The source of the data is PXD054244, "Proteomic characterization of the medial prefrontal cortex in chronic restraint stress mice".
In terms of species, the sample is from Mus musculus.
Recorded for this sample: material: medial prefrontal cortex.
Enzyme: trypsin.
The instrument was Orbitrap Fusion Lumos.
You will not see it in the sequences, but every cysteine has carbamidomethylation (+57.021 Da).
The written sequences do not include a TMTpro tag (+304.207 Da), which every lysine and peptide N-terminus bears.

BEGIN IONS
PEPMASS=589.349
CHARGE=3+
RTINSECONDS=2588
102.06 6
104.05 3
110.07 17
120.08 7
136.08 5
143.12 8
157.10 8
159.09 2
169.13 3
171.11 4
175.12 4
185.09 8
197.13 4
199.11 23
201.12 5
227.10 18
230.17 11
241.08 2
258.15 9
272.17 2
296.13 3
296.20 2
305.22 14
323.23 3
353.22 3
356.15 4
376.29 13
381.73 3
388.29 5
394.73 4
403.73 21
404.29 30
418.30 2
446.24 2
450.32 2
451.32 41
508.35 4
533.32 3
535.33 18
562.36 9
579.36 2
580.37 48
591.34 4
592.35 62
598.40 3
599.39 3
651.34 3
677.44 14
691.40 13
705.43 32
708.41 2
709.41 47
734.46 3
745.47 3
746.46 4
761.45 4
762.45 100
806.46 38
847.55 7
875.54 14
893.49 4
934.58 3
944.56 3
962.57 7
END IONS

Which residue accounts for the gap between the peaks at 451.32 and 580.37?
It works out to 129.05, which fits glutamate (E) (residue mass 129.04).

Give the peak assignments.
y1 +K (451.32), y2 +E (580.37), y3 +E (709.41), y4 +P (806.46), y4²⁺ (403.73), y5 +S (893.49), y2-H2O (562.36), y3-H2O (691.40), y4-H2O²⁺ (394.73), internal-PEE (356.15), imm. E (102.06), intact tag (305.22)

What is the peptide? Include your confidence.
NLLDLSPEEK
Chance of being right: 95%

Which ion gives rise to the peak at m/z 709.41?
The signal at m/z 709.41 is annotated y3: the last 3 residues (EEK), charge 1+.